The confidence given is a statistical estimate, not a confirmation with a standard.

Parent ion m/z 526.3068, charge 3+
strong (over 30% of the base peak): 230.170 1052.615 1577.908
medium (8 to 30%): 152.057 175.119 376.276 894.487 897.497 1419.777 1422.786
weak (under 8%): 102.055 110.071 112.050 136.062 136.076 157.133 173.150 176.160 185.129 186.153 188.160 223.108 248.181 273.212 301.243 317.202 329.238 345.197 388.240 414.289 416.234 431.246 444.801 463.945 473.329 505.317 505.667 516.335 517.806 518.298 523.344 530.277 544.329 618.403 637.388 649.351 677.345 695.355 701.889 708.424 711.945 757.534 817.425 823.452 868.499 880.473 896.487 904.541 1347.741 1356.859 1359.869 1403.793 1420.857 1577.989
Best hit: [TMT6plex]-SNLEGSLK[TMT6plex]DR
Conf.: 0.90
PTMs: a TMT 6/10/11-plex tag on the N-terminus and a TMT 6/10/11-plex tag on K8
Theoretical neutral mass: 1575.8986 Da
Bonds covered: 6 of 9
Protein match: Chromodomain-helicase-DNA-binding protein 1 (CHD1, O14646)
Protein's organism: Homo sapiens
Annotation:
* 102.055 = immonium E
* 175.119 = y1
* 230.170 = cleaved tag
* 317.202 = b1
* 345.197 = y7+++
* 431.246 = b2
* 516.335 = a3
* 544.329 = b3
* 817.425 = b6
* 904.541 = y6

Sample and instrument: The sample was sourced from Homo sapiens. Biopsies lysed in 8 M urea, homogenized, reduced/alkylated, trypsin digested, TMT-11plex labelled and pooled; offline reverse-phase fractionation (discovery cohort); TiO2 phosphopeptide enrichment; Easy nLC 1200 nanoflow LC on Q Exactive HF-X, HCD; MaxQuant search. Conditions of this sample: material: esophageal biopsy; multiplexed: Barrett's esophagus, paired adjacent normal and non-Barrett's control biopsies. Proteins were cut into peptides with trypsin. Instrument for these spectra: Q Exactive HF-X. Note that fragments of known charge are reported as if singly charged.